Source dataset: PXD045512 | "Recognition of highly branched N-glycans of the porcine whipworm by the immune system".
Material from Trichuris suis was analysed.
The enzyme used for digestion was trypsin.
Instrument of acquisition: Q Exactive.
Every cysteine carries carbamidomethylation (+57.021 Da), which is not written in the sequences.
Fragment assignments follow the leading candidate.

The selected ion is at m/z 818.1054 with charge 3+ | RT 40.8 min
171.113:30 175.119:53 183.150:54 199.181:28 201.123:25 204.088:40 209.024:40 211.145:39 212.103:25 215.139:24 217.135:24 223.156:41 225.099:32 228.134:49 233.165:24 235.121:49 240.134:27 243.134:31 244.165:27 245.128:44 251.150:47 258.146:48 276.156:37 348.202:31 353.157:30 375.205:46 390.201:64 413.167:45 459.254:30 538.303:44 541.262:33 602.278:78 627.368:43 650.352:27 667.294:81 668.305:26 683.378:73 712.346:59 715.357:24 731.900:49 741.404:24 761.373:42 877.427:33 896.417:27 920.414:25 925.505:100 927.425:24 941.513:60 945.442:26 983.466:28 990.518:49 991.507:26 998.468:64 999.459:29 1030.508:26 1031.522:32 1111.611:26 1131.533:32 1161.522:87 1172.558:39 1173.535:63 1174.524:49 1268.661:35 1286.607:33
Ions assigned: 276.156 y2 | 602.278 y5 | 715.357 y6 | 925.505 y8 | 683.378 y12 2+ | 731.900 y13 2+ | 225.099 b2 | 353.157 b3 | 667.294 b5 | 877.427 b7 | 990.518 b8 | 258.146 y2-H2O | 538.303 internal-PPPFV | 650.352 internal-PLLPND
Best match: SHQWQPLIPPPFVPLLPNDEK
Posterior probability: 0.99
Mods: none; Monoisotopic mass: 2451.2951 Da; Error: -0.3 ppm; Share of listed intensity explained: 27%; Bond coverage: 10 of 20; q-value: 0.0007; From protein: Zasp-like motif domain-containing protein (M513_00952, A0A085MLU3); Protein's organism: Trichuris suis; Neutral mass: 2451.294 Da; Order not shown by the fragments: S1-H2, W4-Q5, P6-L7, P10-V13, P14-L15, P17-D19, E20-K21